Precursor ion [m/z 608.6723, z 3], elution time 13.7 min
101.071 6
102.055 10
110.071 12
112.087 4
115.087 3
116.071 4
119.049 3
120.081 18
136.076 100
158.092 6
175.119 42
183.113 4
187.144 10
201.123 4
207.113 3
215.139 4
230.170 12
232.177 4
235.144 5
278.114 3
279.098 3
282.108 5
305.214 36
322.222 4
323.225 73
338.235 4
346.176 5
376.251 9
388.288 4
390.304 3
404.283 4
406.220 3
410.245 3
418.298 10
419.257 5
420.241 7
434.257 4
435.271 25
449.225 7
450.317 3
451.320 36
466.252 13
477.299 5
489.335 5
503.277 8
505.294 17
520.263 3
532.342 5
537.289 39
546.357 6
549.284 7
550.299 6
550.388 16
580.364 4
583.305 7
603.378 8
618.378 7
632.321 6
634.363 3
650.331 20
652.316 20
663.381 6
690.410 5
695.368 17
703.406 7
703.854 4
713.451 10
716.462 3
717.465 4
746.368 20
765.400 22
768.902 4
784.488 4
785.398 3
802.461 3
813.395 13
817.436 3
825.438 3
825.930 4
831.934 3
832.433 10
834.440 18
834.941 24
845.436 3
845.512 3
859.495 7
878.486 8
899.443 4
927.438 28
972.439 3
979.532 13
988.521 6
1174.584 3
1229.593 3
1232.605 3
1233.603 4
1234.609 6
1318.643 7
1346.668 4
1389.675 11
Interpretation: [+304.2071]-LAGSGEGERLDFLR
Match confidence: high, 90%
Modified residues: a TMTpro tag on the N-terminus
Formula: C73[13C]7H131N21[15N]2O25
Observed mass: 1822.995 Da
Order not fixed by the main ion series: S4-G5, G7-E8
Ions assigned: 102.055 (immonium E), 112.087 (immonium R-NH3), 120.081 (immonium F), 158.092 (y1-NH3+), 175.119 (y1+), 305.214 (tag ion), 390.304 (a1+), 410.245 (y6++), 418.298 (b1+), 435.271 (y3+), 466.252 (y7-NH3++), 489.335 (b2+), 503.277 (y8++), 546.357 (b3+), 550.299 (y4+), 663.381 (y5+), 690.410 (b5+), 695.368 (b11++), 703.854 (y13++), 768.902 (b12++), 802.461 (y6-NH3+), 825.438 (b13++), 988.521 (y8-NH3+), 1174.584 (y10-NH3+), 1318.643 (y12-NH3+), 1389.675 (y13-NH3+)

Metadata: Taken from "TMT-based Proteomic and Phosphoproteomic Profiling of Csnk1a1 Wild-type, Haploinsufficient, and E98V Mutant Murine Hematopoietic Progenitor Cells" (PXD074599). The specimen is from Mus musculus. Experimental condition: material: hematopoietic progenitor cells; extract: total proteome; mixed genotypes: Csnk1a1 wild type, heterozygous floxed, haploinsufficient, E98V mutant; fraction: 28. Protease used: trypsin. Instrument = Orbitrap Exploris 480; fragmentation = HCD.